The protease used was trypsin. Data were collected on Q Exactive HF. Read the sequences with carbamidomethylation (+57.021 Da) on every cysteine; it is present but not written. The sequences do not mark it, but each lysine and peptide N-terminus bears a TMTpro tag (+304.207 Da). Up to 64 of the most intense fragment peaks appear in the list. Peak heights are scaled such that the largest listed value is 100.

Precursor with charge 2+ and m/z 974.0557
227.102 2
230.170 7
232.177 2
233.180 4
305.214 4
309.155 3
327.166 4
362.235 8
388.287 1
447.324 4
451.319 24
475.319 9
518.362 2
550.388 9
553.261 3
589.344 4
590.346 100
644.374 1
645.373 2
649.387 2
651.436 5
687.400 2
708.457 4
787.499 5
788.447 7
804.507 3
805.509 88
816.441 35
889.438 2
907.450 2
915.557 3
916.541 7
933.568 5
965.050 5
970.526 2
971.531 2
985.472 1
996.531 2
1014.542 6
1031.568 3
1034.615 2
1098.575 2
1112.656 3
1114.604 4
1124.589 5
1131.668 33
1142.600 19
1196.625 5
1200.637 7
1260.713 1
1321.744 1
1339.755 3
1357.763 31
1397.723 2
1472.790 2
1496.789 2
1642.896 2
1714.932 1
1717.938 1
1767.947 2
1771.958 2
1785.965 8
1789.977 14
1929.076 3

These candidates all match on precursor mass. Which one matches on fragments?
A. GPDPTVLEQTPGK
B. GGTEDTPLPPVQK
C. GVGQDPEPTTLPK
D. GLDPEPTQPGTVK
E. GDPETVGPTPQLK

GLDPEPTQPGTVK, option D. The number of matched b and y ions is 4 for A, 3 for B, 3 for C, 20 for D and 4 for E.

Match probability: 99%
Peak identities: 590.346 b3 | 805.509 y5 | 816.441 b5 | 1131.668 y8 | 1357.763 y10 | 451.319 y1 | 1142.600 b8 | 475.319 b2 | 550.388 y2 | 362.235 b1 | 788.447 a5 | 916.541 y6-NH3 | 1014.542 b7 | 965.050 p-H2O++ | 787.499 y5-H2O | 651.436 y3 | 1124.589 b8-H2O | 933.568 y6 | 305.214 tag ion | 1114.604 a8 | 447.324 a2 | 708.457 y4 | 327.166 int. PTQ | 1339.755 y10-H2O | 553.261 int. PEPTQ | 915.557 y6-H2O | 309.155 int. PTQ-H2O | 1496.789 b12 | 1034.615 y7 | 1397.723 b11 | 1472.790 y11 | 687.400 b4 | 996.531 b7-H2O | 227.102 int. PE | 1260.713 y9